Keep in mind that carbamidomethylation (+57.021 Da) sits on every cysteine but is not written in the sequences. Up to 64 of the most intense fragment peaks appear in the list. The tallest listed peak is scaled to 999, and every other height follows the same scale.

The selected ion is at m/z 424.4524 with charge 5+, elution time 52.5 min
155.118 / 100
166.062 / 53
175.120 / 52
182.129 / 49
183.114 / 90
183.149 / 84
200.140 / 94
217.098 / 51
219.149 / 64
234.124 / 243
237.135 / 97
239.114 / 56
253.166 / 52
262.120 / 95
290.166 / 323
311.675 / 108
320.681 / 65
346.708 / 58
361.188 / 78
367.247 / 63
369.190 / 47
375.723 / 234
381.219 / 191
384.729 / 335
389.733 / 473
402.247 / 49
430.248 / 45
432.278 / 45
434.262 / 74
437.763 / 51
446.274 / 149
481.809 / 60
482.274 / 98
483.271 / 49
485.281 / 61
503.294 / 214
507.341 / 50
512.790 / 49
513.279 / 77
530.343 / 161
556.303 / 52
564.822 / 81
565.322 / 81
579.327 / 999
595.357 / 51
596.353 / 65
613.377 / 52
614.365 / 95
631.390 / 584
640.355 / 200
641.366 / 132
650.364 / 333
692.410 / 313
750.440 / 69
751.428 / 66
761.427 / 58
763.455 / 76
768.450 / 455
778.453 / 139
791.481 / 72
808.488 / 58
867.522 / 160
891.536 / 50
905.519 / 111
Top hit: KAPIRPDIVNFVHTNLRK
Estimated probability: 90%
Chemical formula: C96H160N30O24
Precursor error: +1.6 ppm
Share of listed intensity explained: 69%
Bonds covered: 8 of 17
Taxon: Homo sapiens
Neutral mass: 2117.226 Da
Fragment ions:
  530.343 y(4)
  631.390 y(5)
  768.450 y(6)
  384.729 y(6)^2
  867.522 y(7)
  434.262 y(7)^2
  564.822 y(9)^2
  200.140 b(2)
  778.453 b(7)
  389.733 b(7)^2
  891.536 b(8)
  446.274 b(8)^2
  613.377 y(5)-H2O
  614.365 y(5)-NH3
  750.440 y(6)-H2O
  751.428 y(6)-NH3
  375.723 y(6)-H2O^2
  556.303 y(9)-NH3^2
  182.129 b(2)-H2O
  183.114 b(2)-NH3
  761.427 b(7)-NH3
  381.219 b(7)-NH3^2
  437.763 b(8)-NH3^2
  234.124 int(NF-CO)
  237.135 int(VH)
  239.114 int(HT)
  262.120 int(NF)
  361.188 int(VNF)
  367.247 int(PIR)
  369.190 int(RPD)
  482.274 int(IRPD)
  485.281 int(TNLR)
  579.327 int(PIRPD)
  692.410 int(PIRPDI)
  565.322 y(9)^2 13C

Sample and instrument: Organism: Homo sapiens. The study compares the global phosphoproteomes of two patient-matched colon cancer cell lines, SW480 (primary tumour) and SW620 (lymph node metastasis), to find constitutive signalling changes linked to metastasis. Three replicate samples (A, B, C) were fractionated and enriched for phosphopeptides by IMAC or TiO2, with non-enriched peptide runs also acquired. Recorded for this sample: material: cultured colon cancer cells; method: Q Exactive LC-MS/MS. How were the ions fragmented? By HCD.